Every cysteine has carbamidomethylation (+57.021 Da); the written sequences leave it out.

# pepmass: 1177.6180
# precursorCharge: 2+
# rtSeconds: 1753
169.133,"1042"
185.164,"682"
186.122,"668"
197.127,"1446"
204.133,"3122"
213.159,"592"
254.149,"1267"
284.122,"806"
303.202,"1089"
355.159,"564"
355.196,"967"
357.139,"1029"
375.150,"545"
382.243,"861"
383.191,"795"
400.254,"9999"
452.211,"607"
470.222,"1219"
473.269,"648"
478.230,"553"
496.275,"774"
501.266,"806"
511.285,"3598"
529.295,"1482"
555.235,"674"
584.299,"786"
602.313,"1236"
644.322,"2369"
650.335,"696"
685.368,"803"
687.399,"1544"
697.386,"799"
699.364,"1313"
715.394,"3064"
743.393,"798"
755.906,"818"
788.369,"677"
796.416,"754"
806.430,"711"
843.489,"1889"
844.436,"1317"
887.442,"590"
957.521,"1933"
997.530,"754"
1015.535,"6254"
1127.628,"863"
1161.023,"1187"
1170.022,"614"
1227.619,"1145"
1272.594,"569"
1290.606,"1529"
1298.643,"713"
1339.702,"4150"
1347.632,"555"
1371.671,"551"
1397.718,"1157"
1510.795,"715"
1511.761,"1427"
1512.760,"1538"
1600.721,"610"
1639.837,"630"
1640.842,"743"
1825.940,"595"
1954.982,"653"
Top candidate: KVGSETIKGDPDAVLTVDEPVGK
Chance of being right: 0.99
Modifications: none | Calculated mass: 2353.2377 Da | Error: -6.9 ppm | Share of listed intensity explained: 84% | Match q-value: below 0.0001 | From protein: TonB family protein (Fjoh_0490, A5FMP1) | Position in protein: 130-152 | Measured neutral mass: 2353.221 Da | Order taken from the database: K1-E5, G9-D10, P11-D12, G22-K23
Peaks accounted for: 204.133 = y2, 303.202 = y3, 400.254 = y4, 529.295 = y5, 644.322 = y6, 743.393 = y7, 844.436 = y8, 957.521 = y9, 1127.628 = y11, 1339.702 = y13, 1511.761 = y15, 1639.837 = y16, 501.266 = b5, 602.313 = b6, 715.394 = b7, 843.489 = b8, 1015.535 = b10, 1227.619 = b12, 1298.643 = b13, 1397.718 = b14, 699.364 = b14++, 1510.795 = b15, 755.906 = b15++, 806.430 = b16++, 1825.940 = b18, 1954.982 = b19, 186.122 = y2-H2O, 382.243 = y4-H2O, 511.285 = y5-H2O, 355.196 = b4-NH3, 584.299 = b6-H2O, 697.386 = b7-H2O, 997.530 = b10-H2O, 473.269 = a5, 687.399 = a7, 169.133 = internal-PV-CO, 185.164 = internal-VL-CO, 197.127 = internal-PV, 213.159 = internal-VL, 254.149 = internal-PVG, 284.122 = internal-PDA, 375.150 = internal-GSET, 383.191 = internal-PDAV, 496.275 = internal-PDAVL, 1512.760 = y15 isotope, 1640.842 = y16 isotope

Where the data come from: Sample origin: Flavobacterium johnsoniae UW101. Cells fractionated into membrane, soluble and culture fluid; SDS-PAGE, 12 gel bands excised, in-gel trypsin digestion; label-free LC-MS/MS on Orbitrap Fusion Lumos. Enzyme: trypsin. The instrument in this experiment was Orbitrap Fusion Lumos.